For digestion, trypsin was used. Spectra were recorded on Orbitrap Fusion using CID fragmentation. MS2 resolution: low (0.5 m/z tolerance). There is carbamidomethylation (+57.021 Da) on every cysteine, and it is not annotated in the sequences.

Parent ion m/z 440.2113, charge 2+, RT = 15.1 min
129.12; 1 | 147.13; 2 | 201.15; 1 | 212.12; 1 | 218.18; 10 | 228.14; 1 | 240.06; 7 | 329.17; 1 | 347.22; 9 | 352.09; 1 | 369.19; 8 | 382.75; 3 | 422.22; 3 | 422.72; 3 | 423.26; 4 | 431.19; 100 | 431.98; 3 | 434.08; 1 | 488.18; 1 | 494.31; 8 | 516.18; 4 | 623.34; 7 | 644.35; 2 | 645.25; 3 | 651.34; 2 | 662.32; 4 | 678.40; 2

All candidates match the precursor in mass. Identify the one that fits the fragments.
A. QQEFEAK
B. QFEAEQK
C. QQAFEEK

QQEFEAK, candidate A. Ion matches (b and y): 6 for A, 1 for B and 2 for C.

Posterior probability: 99%
Matched peaks: 431.19 -> p-H2O²⁺, 218.18 -> y2, 347.22 -> y3, 369.19 -> b3-NH3, 494.31 -> y4, 623.34 -> y5, 240.06 -> b2-NH3, 516.18 -> b4-NH3, 662.32 -> b5, 645.25 -> b5-NH3, 644.35 -> b5-H2O, 147.13 -> y1, 129.12 -> y1-H2O